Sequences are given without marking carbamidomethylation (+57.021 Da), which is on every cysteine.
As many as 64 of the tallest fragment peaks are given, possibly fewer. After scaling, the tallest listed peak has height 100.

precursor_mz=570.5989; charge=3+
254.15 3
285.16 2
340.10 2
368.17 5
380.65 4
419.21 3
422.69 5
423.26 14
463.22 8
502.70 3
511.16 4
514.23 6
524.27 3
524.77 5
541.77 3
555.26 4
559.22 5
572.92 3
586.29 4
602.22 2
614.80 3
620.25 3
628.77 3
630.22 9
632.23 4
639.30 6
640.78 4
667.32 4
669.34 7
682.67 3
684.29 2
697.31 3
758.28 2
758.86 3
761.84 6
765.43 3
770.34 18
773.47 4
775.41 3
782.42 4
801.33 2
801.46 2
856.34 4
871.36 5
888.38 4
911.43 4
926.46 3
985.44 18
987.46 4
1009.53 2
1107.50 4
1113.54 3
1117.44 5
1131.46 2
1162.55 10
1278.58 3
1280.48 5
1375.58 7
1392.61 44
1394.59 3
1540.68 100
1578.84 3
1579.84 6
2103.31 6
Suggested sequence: GLFDDDHQLMDYLK
Posterior probability: 99%
Modified residues: none
Share of listed intensity explained: 26%
Bond coverage: 7 of 13
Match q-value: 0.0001
Species: Flavobacterium johnsoniae
Neutral mass: 1708.775 Da
Stretches of unproven order: G1-L2, H7-Q8, L9-D11, Y12-K14
Interpreted peaks: 423.26 = y3; 782.42 = y6; 524.27 = y8 2+; 1162.55 = y9; 639.30 = y10 2+; 1392.61 = y11; 770.34 = y12 2+; 1375.58 = y11-NH3; 761.84 = y12-NH3 2+

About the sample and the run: Species: Flavobacterium johnsoniae. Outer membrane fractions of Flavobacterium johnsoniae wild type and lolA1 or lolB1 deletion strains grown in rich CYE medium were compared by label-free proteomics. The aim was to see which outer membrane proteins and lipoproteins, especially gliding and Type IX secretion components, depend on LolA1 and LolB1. The digesting enzyme was trypsin. The instrument was timsTOF Pro.